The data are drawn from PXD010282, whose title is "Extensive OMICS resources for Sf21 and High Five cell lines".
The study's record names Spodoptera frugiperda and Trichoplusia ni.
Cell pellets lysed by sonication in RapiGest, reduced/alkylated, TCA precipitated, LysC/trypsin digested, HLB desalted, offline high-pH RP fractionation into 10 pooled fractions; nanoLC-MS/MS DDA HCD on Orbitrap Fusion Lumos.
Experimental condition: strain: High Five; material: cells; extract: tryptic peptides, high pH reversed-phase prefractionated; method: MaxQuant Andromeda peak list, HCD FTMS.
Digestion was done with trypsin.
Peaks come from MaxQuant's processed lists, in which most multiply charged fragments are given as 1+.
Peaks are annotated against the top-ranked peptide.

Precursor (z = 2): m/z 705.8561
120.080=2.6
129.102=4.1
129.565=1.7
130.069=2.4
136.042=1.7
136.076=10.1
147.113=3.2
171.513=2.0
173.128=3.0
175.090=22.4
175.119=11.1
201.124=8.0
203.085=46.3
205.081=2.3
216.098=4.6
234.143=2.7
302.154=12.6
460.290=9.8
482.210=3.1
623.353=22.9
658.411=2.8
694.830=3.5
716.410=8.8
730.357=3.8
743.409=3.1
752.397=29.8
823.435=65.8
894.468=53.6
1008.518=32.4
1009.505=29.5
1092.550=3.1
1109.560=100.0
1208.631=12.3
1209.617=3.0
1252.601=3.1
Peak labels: y1 +R 175.119, y4 +ATL 460.290, y5 +Y 623.353, y6 +E 752.397, y7 +A 823.435, y8 +A 894.468, y9 +N 1008.518, y10 +T 1109.560, y11 +V 1208.631, b2 +MA 203.085, b3 +V 302.154, a2 175.090, int. VT-CO 173.128, int. VT 201.124, int. TN 216.098, immonium Y 136.076
Sequences that fit:
#1 MAVTNAAEYATLR [0.99]
Modified residues: none
Elemental formula: C60H99N17O20S
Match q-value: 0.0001
From protein: Mitochondrial coenzyme A transporter SLC25A42 (LOC113491664, A0A7E5V8E4)
Location: 164-176
Organism: Trichoplusia ni
Measured neutral mass: 1409.698 Da
Order taken from the database: M1-A2, A10-L12